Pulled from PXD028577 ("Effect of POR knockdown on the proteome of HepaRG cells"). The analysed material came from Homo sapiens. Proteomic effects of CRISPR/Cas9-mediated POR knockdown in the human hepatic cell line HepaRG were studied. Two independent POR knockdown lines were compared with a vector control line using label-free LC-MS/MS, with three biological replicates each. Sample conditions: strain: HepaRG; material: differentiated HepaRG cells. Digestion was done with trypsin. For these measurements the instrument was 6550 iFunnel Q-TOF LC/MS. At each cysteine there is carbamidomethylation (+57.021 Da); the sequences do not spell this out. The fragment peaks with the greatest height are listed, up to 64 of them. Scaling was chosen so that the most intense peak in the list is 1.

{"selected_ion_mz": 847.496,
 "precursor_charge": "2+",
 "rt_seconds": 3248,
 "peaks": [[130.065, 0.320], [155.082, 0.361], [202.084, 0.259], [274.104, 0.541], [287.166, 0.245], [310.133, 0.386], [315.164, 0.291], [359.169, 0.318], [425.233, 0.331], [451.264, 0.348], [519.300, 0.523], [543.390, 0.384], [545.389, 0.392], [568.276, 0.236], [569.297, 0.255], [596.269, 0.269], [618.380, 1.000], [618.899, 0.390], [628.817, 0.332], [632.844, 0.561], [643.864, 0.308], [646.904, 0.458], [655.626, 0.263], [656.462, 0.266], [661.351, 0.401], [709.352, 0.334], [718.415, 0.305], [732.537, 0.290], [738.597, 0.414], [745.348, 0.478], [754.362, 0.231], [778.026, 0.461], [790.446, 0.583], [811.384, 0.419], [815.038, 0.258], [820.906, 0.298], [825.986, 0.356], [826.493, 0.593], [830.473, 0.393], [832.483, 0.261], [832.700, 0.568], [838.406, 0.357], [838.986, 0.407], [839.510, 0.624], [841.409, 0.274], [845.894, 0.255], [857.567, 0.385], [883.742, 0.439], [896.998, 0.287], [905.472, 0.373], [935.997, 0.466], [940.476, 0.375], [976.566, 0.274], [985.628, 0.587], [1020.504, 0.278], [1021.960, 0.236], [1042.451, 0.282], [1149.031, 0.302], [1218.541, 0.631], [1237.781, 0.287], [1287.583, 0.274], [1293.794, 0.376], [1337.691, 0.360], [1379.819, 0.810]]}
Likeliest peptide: [+43.0058]-SALSGHLETVILGLLK
Assignment confidence: about even, 50%
Alternative assignments: none
Measured neutral mass: 1692.977 Da
Explained peaks: 202.084: b_2, 287.166: a_3, 315.164: b_3, 543.390: y_5, 568.276: a_6, 596.269: b_6, 618.380: y_11++, 632.844: b_12++, 646.904: y_12++, 656.462: y_6, 661.351: b_13++, 709.352: b_7, 838.406: b_8, 838.986: p-NH3++, 985.628: y_9, 1020.504: b_10-H2O, 1379.819: y_13